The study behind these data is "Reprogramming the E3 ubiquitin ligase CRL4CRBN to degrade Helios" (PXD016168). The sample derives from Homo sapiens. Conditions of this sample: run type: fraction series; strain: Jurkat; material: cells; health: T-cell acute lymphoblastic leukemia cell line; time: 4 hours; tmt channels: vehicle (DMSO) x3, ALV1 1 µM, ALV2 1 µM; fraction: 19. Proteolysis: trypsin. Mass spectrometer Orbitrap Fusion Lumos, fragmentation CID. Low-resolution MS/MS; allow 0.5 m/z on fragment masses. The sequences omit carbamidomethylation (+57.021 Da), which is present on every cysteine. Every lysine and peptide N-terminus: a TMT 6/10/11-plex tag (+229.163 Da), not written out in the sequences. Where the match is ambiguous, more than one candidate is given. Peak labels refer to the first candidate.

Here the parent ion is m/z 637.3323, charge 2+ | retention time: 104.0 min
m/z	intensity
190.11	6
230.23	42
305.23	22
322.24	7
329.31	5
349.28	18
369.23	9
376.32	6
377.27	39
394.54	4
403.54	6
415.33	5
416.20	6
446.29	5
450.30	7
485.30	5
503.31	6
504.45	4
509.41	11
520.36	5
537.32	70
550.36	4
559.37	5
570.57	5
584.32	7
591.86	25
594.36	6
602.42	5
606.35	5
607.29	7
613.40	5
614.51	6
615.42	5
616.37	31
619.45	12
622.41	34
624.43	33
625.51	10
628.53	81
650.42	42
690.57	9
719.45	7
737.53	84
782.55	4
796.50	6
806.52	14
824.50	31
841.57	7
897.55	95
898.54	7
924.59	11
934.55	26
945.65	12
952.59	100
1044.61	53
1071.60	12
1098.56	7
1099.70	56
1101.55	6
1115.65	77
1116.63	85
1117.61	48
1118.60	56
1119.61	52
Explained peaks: [(322.24, "y2"), (450.30, "y3"), (624.43, "y5"), (737.53, "y6"), (369.23, "y6++"), (897.55, "y7"), (377.27, "b1"), (650.42, "b3"), (824.50, "b5"), (952.59, "b6"), (1099.70, "b7"), (305.23, "y2-NH3"), (606.35, "y5-H2O"), (607.29, "y5-NH3"), (806.52, "b5-H2O"), (934.55, "b6-H2O"), (349.28, "a1"), (509.41, "a2"), (622.41, "a3"), (796.50, "a5"), (924.59, "a6"), (1071.60, "a7"), (537.32, "b2 or y4"), (628.53, "precursor-H2O++"), (625.51, "y5 M+1"), (898.54, "y7 M+1")]
Leading candidate: FCLSSQFR
Estimated probability: 0.99
Modified residues: only the fixed ones | Molecular formula: C54[13C]4H89N14[15N]O15S | Theoretical neutral mass: 1272.6488 Da | Error: +1.0 ppm | Matched intensity: 56% | Bond coverage: 6 of 7 | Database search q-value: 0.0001 | Protein: Breast cancer type 1 susceptibility protein (BRCA1, P38398) | Protein positions: 952-959 | Organism: Homo sapiens | Neutral mass: 1272.650 Da